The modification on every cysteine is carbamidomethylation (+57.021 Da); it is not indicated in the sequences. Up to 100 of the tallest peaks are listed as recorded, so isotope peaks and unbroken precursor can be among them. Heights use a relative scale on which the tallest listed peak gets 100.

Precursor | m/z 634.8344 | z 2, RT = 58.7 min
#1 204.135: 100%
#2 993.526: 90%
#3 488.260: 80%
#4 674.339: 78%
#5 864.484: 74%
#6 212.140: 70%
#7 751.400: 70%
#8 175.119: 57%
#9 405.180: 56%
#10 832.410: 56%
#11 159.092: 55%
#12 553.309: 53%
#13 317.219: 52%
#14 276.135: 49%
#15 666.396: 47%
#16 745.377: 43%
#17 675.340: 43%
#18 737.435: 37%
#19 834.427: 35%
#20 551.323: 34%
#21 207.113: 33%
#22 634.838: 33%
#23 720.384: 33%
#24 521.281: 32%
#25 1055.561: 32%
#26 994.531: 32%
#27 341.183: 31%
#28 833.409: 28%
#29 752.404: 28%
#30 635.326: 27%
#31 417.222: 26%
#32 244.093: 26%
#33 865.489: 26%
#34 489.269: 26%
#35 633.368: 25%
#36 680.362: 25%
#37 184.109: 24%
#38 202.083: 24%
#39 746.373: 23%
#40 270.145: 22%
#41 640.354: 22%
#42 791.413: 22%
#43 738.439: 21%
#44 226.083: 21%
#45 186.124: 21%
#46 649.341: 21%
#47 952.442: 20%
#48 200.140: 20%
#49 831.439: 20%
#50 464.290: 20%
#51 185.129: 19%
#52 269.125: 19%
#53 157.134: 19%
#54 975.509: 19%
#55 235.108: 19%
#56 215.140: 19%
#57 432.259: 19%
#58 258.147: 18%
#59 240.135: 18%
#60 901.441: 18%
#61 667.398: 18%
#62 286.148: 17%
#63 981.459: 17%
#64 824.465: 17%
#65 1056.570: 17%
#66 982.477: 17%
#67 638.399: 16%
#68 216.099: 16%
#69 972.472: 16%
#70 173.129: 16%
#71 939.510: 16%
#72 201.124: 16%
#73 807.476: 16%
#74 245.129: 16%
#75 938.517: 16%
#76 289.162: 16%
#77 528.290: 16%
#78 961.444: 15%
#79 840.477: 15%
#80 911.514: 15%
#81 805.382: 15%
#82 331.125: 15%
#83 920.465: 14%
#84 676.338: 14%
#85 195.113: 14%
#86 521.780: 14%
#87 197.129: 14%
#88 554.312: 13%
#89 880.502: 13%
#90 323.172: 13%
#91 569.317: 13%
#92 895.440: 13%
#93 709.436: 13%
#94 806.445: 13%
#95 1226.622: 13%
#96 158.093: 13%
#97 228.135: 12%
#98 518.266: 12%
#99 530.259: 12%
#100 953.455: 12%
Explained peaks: 186.124 is y2-H2O+, 204.135 is y2+, 212.140 is b2-CH4SO+, 276.135 is b2+, 286.148 is b5-H2O++, 317.219 is y3+, 341.183 is b3-CH4SO+, 405.180 is b3+, 464.290 is y4+, 488.260 is y9-H2O++, 518.266 is b4+, 551.323 is y5+, 680.362 is y6+, 751.400 is y7+, 752.404 is y7+ 13C, 805.382 is b7+, 864.484 is y8+, 865.489 is y8+ 13C, 952.442 is b8+, 975.509 is y9-H2O+, 993.526 is y9+, 994.531 is y9+ 13C
Proposed sequence: M[Oxidation]KEIAESFLGK 99%
PTMs: oxidation on M1
Chemical formula: C56H93N13O18S
Mass error: +4.7 ppm
Matched intensity: 35%

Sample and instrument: Protease: trypsin. Mass spectrometer: Q Exactive.